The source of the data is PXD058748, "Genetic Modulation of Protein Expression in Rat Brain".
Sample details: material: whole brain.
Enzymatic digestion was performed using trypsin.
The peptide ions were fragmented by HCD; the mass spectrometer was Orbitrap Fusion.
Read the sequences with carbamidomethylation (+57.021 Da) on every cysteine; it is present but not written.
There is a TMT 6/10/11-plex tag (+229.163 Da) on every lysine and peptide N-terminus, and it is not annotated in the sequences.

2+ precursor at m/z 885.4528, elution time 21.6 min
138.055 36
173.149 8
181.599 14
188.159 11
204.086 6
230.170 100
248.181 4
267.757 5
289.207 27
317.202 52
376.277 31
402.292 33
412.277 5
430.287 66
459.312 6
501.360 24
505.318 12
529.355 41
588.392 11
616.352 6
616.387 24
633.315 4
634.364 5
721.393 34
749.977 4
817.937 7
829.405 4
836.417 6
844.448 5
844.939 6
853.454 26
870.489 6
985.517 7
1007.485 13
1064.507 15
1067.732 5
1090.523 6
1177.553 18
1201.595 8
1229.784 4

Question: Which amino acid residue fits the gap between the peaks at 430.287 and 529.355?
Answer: The observed gap, 99.068, agrees with the residue mass of valine (V), 99.068.

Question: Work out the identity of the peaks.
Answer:
whole tag 230.170
a1 289.207
b1 317.202
y1 376.277
a2 402.292
b2-H2O 412.277
b2 430.287
a3 501.360
y2 505.318
b3 529.355
a4 588.392
y3-H2O 616.352
b4 616.387
y3 634.364
y4 721.393
y5 836.417
p-CH4SO^2+ 853.454
b7-CH4SO 870.489
b8-CH4SO 985.517
y7 1007.485
y8-CH4SO 1090.523
y9-CH4SO 1177.553
b10-CH4SO 1201.595

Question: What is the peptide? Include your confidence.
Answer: SLVSM[Oxidation]GNDSEEK, probability 99%